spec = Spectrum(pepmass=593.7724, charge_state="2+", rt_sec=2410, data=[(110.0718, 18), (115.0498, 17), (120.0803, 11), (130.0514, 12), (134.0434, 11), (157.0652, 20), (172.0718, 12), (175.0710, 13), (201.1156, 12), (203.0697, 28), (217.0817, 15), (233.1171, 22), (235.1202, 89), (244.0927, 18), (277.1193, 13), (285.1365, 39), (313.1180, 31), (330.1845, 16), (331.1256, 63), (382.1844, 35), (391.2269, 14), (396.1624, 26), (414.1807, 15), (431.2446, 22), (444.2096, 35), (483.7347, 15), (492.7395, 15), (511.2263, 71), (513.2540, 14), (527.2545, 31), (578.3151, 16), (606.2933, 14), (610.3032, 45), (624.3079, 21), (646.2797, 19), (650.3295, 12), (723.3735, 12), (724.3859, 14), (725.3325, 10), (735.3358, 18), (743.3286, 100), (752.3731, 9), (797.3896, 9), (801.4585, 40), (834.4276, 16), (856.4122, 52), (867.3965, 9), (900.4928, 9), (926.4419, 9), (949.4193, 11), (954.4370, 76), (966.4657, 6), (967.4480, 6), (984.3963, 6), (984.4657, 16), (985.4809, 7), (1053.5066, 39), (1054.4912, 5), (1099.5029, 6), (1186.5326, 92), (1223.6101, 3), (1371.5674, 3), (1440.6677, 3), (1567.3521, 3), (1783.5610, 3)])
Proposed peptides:
1) SDQLPHFEVD - 99%
Mass error: +0.0 ppm | Intensity explained: 67% | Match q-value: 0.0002 | Precursor neutral mass: 1185.530 Da
Matched peaks:
| m/z | ion |
|---|---|
| 743.3286 | y6 |
| 1186.5326 | parent |
| 235.1202 | int. PH |
| 954.4370 | b8 |
| 511.2263 | int. PHFE |
| 331.1256 | b3 |
| 856.4122 | y7 |
| 285.1365 | int. HF |
| 1053.5066 | b9 |
| 444.2096 | b4 |
| 382.1844 | int. PHF |
| 313.1180 | b3-H2O |
| 527.2545 | b9^2 |
| 203.0697 | b2 |
| 233.1171 | y2 |
| 646.2797 | y5 |
| 110.0718 | imm(H) |
| 244.0927 | int. DQ |
| 984.4657 | y8 |
| 483.7347 | y8-H2O^2 |
| 492.7395 | y8^2 |
| 175.0710 | a2 |
| 277.1193 | int. FE |
| 120.0803 | imm(F) |
| 134.0434 | y1 |
| 725.3325 | y6-H2O |
| 926.4419 | a8 |
| 966.4657 | y8-H2O |
| 967.4480 | y8-NH3 |
| 1099.5029 | y9 |

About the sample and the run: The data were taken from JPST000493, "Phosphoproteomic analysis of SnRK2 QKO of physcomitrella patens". Sample details: organism: Physcomitrella patens. Proteins were digested with trypsin. For these measurements the instrument was TripleTOF 5600.